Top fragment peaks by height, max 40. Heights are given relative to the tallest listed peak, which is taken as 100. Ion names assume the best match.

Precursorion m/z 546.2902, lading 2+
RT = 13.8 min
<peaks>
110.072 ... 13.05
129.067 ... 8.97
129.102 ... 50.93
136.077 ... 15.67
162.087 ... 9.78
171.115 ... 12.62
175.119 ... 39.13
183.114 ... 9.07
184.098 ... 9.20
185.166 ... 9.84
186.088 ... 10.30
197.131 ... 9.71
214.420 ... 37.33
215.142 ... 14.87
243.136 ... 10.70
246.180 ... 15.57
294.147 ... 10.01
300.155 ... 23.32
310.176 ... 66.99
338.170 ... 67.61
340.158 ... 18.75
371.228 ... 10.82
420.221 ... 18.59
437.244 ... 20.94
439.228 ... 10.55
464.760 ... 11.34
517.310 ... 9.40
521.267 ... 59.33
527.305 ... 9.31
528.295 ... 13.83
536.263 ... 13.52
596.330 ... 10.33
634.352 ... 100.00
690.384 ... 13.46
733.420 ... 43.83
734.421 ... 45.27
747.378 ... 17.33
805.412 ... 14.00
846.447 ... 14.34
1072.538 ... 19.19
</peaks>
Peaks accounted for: [(129.102, "y1-H2O"), (310.176, "y5-H2O^2"), (340.158, "b3-H2O"), (371.228, "y3-H2O"), (734.421, "y6")]
Suggested sequence: KNDPTFLEK (0.60); none of these (0.40)
Measured neutral mass: 1090.566 Da

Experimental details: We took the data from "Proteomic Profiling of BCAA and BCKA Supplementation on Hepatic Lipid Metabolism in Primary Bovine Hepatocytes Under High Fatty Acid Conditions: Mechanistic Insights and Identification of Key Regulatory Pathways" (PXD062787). Sample source (organism): Bos taurus. The study asks how extra branched-chain amino acids (BCAA) or their keto acids (BCKA) change the proteome and lipid droplet accumulation of primary bovine hepatocytes exposed to physiologically high fatty acid levels. Cells were cultured for 72 h in a serum-free medium mimicking early postpartum plasma (control) or the same medium with 33% extra BCAA or BCKA, with six biological replicates per group, and analysed by label-free quantitative proteomics. Conditions of this sample: material: primary hepatocytes; treatment: BCAA supplementation (33% extra valine, leucine, isoleucine); medium: serum-free medium mimicking early postpartum plasma with 1 mM fatty acids; time: 72 h. Digestion protease: trypsin. Instrument of acquisition: Q Exactive.